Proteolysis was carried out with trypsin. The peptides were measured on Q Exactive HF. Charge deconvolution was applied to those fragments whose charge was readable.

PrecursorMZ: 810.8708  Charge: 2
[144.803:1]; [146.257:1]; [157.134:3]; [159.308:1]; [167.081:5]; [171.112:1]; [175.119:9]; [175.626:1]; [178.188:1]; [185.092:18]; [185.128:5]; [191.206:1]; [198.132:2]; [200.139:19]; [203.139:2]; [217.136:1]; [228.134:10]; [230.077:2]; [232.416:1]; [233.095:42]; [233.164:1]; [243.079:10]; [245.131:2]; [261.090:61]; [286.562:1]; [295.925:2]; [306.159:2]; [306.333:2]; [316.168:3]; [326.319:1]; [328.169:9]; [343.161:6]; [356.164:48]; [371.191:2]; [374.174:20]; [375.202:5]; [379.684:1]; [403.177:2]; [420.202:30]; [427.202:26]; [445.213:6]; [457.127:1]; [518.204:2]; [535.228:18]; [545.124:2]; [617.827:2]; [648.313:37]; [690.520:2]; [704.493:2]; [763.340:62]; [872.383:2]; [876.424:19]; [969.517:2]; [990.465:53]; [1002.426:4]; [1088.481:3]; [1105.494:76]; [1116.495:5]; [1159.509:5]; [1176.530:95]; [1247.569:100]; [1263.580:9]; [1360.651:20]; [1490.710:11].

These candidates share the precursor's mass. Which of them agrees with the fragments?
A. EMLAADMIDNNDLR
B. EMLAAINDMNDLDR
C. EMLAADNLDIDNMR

Candidate C, EMLAADNLDIDNMR. Ion matches (b and y): 9 for A, 9 for B and 15 for C.

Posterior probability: 99%
Peak assignments: int LA-CO (157.134), y1 (175.119), int LA (185.128), int NL-CO (200.139), int ML-CO (217.136), int NL (228.134), int DN (230.077), a2 (233.095), b2-H2O (243.079), int ML (245.131), b2 (261.090), y2 (306.159), int MLA (316.168), int DNL (343.161), b3-H2O (356.164), int LAAD (371.191), b3 (374.174), y3-NH3 (403.177), y3 (420.202), b4-H2O (427.202), b4 (445.213), y4-NH3 (518.204), y4 (535.228), y5 (648.313), y6 (763.340), y7 (876.424), y8 (990.465), y9 (1105.494), y10-NH3 (1159.509), y10 (1176.530), y11 (1247.569), y12 (1360.651)